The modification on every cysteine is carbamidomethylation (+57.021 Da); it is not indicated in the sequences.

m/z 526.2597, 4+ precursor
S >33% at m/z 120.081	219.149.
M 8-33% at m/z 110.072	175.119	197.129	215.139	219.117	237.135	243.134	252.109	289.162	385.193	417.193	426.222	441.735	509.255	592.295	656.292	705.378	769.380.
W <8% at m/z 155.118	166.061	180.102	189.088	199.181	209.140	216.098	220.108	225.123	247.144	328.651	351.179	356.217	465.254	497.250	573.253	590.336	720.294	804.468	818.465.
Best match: FVVHNTSELELLM(ox)M(ox)HNR [0.90]
Formula: C90H144N26O28S2
Precursor mass error: +0.6 ppm
Explained intensity: 78%
Bond coverage: 7 of 16
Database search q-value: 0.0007
Protein: Large ribosomal subunit protein eL32z (RPL32A, P49211)
Position in protein: 75-91
Measured neutral mass: 2101.010 Da
What each peak is: {"120.081": "imm F", "219.149": "a2", "110.072": "imm H", "656.292": "y5-CH4SO", "237.135": "int VH", "243.134": "int EL", "215.139": "int EL-CO", "509.255": "y4-CH4SO", "426.222": "y3", "289.162": "y2", "385.193": "y6-CH4SO++", "769.380": "y6-CH4SO", "252.109": "int HN", "417.193": "y6++", "175.119": "y1", "216.098": "int NT", "247.144": "b2", "356.217": "int LEL", "351.179": "int VHN", "209.140": "int VH-CO", "573.253": "y4", "225.123": "int EL-H2O", "189.088": "int TS", "720.294": "y5"}

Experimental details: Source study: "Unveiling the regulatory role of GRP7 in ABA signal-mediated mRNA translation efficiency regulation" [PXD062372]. organism=Arabidopsis thaliana. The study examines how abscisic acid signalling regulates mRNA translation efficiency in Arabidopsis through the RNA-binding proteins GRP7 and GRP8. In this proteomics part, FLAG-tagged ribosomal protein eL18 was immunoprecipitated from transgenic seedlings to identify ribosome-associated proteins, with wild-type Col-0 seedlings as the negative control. The sample: material: seedlings, 3 days old; strain: Col-0; genotype: pACTIN2::FLAG-eL18y transgenic; extract: anti-FLAG immunoprecipitate; method: in-gel digest, nanoLC-MS/MS Q Exactive. Digestion: trypsin. These are HCD spectra.